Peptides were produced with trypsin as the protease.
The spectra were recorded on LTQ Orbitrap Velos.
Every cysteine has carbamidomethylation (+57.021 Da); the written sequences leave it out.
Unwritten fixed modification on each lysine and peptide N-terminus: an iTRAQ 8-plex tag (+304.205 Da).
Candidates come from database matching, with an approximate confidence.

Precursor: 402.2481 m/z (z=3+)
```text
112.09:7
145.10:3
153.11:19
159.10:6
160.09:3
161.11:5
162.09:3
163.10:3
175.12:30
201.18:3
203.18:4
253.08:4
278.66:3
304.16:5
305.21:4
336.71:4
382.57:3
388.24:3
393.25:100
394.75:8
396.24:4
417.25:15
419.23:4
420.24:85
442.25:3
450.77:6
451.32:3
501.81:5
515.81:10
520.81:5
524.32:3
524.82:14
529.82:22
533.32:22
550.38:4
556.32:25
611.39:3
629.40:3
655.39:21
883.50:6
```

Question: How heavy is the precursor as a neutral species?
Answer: 1203.722 Da = 3 × (m/z − 1.00728).

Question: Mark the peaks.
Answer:
- y6(2+), 393.25
- b1, 420.24
- y1, 175.12
- y4-NH3, 556.32
- b2, 533.32
- y5-NH3, 655.39
- y3, 417.25
- b6(2+), 515.81
- b4(2+), 394.75
- imm R-NH3, 112.09
- y2, 304.16
- y5(2+), 336.71
- precursor-H2O(3+), 396.24
- y4-NH3(2+), 278.66

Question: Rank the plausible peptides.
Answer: DIVRIER - 0.98

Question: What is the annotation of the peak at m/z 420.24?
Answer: The peak at m/z 420.24 is b1: the first residue (D), charge 1+.

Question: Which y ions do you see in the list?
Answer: y1, y2, y3, y5 and y6.

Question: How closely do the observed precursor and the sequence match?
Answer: We calculate m/z 402.2487, so the error is -1.5 ppm.